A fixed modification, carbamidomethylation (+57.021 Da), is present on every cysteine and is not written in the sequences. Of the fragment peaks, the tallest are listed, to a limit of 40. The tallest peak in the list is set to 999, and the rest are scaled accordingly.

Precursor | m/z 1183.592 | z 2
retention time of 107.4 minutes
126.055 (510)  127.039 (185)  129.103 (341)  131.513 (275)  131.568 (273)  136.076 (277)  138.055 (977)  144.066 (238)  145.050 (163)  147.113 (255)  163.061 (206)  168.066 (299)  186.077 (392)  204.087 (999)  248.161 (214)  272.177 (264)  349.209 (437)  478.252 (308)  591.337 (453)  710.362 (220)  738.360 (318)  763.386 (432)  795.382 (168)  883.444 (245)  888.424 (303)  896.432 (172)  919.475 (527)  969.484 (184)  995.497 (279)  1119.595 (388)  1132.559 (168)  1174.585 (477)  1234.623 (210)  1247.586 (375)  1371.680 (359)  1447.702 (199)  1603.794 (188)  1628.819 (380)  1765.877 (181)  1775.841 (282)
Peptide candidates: {"WLETAHGTVHDSIGVGDIETTK": "secure"}
Mods: none
Chemical formula: C103H160N28O36
Monoisotopic mass: 2365.1550 Da
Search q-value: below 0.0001
Neutral mass: 2365.169 Da
Order not shown by the fragments: W1-E3, T4-A5, S12-I13, G14-V15, G16-D17
Peaks accounted for: {"y1-H2O": 129.103, "y1": 147.113, "y2": 248.161, "a2": 272.177, "y3": 349.209, "y4": 478.252, "y5": 591.337, "a6": 710.362, "b6": 738.360, "y7": 763.386, "b7": 795.382, "y17^2": 883.444, "b17^2": 888.424, "b8": 896.432, "y9": 919.475, "y19^2": 969.484, "b9": 995.497, "y11": 1119.595, "b10": 1132.559, "parent-H2O^2": 1174.585, "y12": 1234.623, "b11": 1247.586, "y13": 1371.680, "b13": 1447.702, "b15": 1603.794, "y16": 1628.819, "y17": 1765.877, "b17": 1775.841}

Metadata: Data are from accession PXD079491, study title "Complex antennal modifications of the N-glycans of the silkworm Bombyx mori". organism=Bombyx mori. Sample details: extract: HILIC glycopeptide enrichment, trypsin in-solution digest. The protease used was trypsin. Run on Q Exactive HF, fragmented with HCD.